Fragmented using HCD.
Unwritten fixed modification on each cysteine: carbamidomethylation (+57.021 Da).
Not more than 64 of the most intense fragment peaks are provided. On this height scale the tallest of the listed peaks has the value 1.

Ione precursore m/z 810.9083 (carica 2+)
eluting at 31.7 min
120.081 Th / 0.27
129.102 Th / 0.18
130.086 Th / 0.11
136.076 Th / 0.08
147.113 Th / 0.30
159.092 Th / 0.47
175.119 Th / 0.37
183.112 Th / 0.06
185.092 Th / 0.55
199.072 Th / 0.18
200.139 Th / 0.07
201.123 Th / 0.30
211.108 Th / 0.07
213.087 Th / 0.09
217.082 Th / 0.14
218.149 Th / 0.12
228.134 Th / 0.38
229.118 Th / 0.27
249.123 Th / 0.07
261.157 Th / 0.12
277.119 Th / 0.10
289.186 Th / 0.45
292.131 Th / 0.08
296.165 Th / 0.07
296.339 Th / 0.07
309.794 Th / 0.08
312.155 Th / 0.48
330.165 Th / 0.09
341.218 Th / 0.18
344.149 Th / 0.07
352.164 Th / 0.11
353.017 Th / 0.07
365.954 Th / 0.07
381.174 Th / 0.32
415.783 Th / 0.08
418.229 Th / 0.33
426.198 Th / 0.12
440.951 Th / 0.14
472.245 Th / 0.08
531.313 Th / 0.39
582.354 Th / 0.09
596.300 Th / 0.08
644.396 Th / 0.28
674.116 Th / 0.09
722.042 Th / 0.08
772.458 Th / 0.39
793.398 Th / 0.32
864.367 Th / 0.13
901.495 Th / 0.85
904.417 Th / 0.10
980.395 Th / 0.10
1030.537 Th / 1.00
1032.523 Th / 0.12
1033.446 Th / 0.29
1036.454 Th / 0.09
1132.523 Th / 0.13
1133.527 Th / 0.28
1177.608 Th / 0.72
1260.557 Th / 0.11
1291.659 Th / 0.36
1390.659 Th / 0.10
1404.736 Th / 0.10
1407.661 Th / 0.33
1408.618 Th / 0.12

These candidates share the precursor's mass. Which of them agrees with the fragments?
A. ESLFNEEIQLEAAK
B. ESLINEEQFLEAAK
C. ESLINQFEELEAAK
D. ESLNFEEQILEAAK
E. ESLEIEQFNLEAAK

Option D. In terms of matched b and y ions, the counts are 12 for A, 9 for B, 9 for C, 14 for D and 9 for E.

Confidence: 99%
Peak labels: 147.113 [y(1)], 218.149 [y(2)], 289.186 [y(3)], 418.229 [y(4)], 531.313 [y(5)], 644.396 [y(6)], 772.458 [y(7)], 901.495 [y(8)], 1030.537 [y(9)], 1177.608 [y(10)], 1291.659 [y(11)], 1404.736 [y(12)], 217.082 [b(2)], 330.165 [b(3)], 129.102 [y(1)-H2O], 130.086 [y(1)-NH3], 200.139 [y(2)-H2O], 201.123 [y(2)-NH3], 199.072 [b(2)-H2O], 312.155 [b(3)-H2O], 426.198 [b(4)-H2O], 228.134 [internal LN], 249.123 [internal FE-CO], 277.119 [internal FE], 120.081 [F immonium]